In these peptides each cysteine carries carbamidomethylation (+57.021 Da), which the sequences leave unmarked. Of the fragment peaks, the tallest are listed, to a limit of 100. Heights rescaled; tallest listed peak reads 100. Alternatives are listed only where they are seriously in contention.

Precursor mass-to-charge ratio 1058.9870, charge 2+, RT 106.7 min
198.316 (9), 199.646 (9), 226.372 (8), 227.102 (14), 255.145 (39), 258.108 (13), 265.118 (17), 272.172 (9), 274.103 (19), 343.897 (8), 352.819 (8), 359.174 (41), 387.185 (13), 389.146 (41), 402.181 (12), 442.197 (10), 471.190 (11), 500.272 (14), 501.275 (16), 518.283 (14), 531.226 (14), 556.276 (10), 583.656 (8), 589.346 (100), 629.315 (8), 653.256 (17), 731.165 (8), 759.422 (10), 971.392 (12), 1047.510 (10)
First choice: (-17.03)-QNYYTGNFVQCLQEIEK (probable, 90%)
Mods: cyclisation to pyroglutamate on the N-terminus
Calculated mass: 2115.9572 Da
Error: +1.1 ppm
Explained intensity: 29%
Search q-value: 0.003
Protein: Coatomer subunit epsilon (SEC28, P40509)
Location: 8-24
Precursor neutral mass: 2115.959 Da
Residues whose order the peaks leave open: Q1-Y3, Y4-T5, G6-F8, Q10-C11, L12-Q13, E14-K17
Fragment matches: 389.146 [b3+]; 653.256 [b5+]; 500.272 [y4-H2O+]; 518.283 [y4+]; 531.226 [int. CLQE]; 971.392 [b8+]; 402.181 [int. QCL]; 759.422 [y6+]; 1047.510 [y8+]; 629.315 [y5-NH3+]

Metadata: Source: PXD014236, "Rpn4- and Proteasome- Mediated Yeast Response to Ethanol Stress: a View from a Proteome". Organism: Saccharomyces cerevisiae. Sample details: medium: YPD. Protein cleavage by trypsin. Instrument: Q Exactive HF.